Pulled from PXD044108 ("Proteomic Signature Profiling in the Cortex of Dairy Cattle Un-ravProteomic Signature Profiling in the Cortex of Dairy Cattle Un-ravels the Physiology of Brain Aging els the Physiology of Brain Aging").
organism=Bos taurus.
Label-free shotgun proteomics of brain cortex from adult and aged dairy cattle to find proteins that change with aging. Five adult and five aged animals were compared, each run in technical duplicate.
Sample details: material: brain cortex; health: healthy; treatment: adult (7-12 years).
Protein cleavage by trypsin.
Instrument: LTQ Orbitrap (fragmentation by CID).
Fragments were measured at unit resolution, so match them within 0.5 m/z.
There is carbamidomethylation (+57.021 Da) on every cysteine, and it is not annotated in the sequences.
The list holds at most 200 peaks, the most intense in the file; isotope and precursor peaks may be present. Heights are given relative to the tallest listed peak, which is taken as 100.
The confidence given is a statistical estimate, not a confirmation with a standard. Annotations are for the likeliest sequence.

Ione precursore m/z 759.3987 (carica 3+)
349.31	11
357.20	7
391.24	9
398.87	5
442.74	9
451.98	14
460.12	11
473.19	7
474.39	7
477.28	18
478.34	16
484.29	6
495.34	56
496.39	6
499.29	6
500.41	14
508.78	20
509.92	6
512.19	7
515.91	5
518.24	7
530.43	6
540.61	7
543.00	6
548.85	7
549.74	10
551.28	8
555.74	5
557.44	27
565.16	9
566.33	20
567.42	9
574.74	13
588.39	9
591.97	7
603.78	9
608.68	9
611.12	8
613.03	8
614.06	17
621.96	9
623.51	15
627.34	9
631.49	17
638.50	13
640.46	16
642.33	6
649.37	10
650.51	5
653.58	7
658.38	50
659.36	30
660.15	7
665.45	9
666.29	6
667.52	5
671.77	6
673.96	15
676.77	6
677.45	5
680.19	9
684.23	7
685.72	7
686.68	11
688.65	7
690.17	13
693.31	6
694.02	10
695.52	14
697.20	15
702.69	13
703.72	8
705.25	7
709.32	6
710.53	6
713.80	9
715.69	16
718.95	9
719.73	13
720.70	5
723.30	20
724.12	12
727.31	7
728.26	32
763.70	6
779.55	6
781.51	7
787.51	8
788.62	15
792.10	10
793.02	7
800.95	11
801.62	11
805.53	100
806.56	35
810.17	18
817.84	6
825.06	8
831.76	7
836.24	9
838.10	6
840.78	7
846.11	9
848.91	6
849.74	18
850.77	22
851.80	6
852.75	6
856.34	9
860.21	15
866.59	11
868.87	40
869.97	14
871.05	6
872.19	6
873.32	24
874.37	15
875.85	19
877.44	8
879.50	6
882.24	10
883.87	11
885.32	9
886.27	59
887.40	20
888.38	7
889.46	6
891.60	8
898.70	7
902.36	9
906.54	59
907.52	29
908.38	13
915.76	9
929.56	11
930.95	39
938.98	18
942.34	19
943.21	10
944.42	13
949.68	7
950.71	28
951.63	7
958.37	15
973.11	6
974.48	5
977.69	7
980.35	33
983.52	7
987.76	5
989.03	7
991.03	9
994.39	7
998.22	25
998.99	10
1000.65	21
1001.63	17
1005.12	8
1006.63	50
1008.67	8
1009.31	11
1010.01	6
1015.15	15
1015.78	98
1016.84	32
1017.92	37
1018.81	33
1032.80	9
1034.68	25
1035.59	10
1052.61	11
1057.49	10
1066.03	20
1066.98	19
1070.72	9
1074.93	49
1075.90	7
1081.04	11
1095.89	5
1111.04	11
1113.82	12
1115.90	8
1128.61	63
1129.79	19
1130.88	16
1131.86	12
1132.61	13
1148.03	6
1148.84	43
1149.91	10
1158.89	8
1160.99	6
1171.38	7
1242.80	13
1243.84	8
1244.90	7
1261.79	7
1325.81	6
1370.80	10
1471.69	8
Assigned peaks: 495.34 y(4), 906.54 y(7) +TFY, 1034.68 y(8) +Q, 1148.84 y(9) +N, 1261.79 y(10) +I, 631.49 y(10)^2, 938.98 y(15)^2, 1017.92 y(17)^2 +GT, 1074.93 y(18)^2 +L, 451.98 b(8)^2, 1015.78 b(9) +L, 1128.61 b(10) +I, 565.16 b(10)^2, 1242.80 b(11) +N, 621.96 b(11)^2, 1370.80 b(12) +Q, 640.46 b(6)-H2O or y(5)-H2O, 658.38 y(5) or b(6), 787.51 b(7)-H2O or y(6)-H2O, 805.53 y(6) or b(7), 810.17 y(13)^2 or b(14)^2, 1471.69 y(12) or b(13), 496.39 y(4) M+1, 907.52 y(7) M+1, 1016.84 b(9) M+1, 1035.59 y(8) M+1, 1129.79 b(10) M+1, 1149.91 y(9) M+1, 1243.84 b(11) M+1
Likeliest peptide: KLGTEEFPLINQTFYPNHK (secure)
PTMs: none
Chemical formula: C106H158N26O30
Calculated monoisotopic mass: 2275.1637 Da
Precursor error: +4.6 ppm
Matched intensity: 30%
From protein: Synapsin-1 (SYN1, P17599)
Organism: Bos taurus
Observed mass: 2275.174 Da
Order not fixed by the main ion series: G3-T4, E5-P8, T13-Y15, P16-K19